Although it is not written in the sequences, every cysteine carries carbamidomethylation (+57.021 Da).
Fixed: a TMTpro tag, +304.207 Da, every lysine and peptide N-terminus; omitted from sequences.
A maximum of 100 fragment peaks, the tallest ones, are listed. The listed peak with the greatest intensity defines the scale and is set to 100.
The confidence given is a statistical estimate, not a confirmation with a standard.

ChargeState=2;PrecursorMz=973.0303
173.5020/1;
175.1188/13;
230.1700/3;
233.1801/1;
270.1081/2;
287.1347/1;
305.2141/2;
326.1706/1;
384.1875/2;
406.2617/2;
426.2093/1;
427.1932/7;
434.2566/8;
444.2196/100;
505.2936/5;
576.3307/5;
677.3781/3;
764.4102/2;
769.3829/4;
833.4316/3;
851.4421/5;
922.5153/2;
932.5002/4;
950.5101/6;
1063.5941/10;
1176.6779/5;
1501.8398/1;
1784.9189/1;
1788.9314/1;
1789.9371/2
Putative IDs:
1. EAATSSVLLPLDPGDR, 0.99
Calculated mass: 1944.0489 Da
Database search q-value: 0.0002
Protein match: Similar to CBLN3 (Predicted) (Cbln3, A6KH60)
Protein positions: 155-170
Neutral mass: 1944.046 Da
Fragment annotation: 175.1188 y1; 270.1081 internal DPG; 305.2141 whole tag; 326.1706 internal PLD; 406.2617 a1; 426.2093 y4-H2O; 427.1932 y4-NH3; 434.2566 b1; 444.2196 y4; 505.2936 b2; 576.3307 b3; 677.3781 b4; 764.4102 b5; 769.3829 y7; 833.4316 b6-H2O; 851.4421 b6; 922.5153 a7; 932.5002 b7-H2O; 950.5101 b7; 1063.5941 b8; 1176.6779 b9; 1501.8398 b12

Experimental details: Source organism: Rattus norvegicus. Conditions of this sample: material: whole brain. Proteolysis was carried out with trypsin. Tandem mass spectra were obtained on Orbitrap Fusion by means of HCD fragmentation.